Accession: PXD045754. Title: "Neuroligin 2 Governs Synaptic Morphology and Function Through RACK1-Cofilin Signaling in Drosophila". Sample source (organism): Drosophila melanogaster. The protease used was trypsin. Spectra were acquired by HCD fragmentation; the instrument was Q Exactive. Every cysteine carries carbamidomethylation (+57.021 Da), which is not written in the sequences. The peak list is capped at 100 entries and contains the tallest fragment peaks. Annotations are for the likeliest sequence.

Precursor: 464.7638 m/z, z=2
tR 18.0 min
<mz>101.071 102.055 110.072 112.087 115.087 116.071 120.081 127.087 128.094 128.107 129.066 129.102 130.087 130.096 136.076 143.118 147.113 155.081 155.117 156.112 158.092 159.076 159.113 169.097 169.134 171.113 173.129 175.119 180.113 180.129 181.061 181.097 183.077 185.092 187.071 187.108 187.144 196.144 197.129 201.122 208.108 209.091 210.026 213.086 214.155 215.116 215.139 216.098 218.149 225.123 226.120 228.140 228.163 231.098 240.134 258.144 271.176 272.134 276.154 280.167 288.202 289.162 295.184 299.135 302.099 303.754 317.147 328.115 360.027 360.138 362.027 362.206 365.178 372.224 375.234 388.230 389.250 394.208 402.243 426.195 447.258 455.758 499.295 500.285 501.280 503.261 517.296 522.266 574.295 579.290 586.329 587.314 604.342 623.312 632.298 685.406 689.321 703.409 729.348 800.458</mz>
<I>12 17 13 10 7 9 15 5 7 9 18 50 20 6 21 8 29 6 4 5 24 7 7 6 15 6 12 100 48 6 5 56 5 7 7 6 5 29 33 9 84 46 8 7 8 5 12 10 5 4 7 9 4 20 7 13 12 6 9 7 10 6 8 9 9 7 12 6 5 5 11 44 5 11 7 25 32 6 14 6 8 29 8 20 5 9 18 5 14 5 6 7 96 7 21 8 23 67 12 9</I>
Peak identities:
175.119 → y1 +R
288.202 → y2 +I
389.250 → y3 +T
604.342 → y5 +SQ
703.409 → y6 +V
800.458 → y7 +P
226.120 → b2 +QP
158.092 → y1-17
271.176 → y2-17
372.224 → y3-17
499.295 → y4-18
500.285 → y4-17
586.329 → y5-18
587.314 → y5-17
685.406 → y6-18
208.108 → b2-18
209.091 → b2-17
394.208 → b4-18
522.266 → b5-18
623.312 → b6-18
101.071 → a1
455.758 → precursor-18^2
299.135 → internal-SQT-18
317.147 → internal-SQT
112.087 → imm R-17
Putative peptide: QPVSQTIR
Conf.: 99%
Also possible: nothing close
Modified residues: none; Matched intensity: 41%; Bond coverage: 6 of 7; Precursor neutral mass: 927.513 Da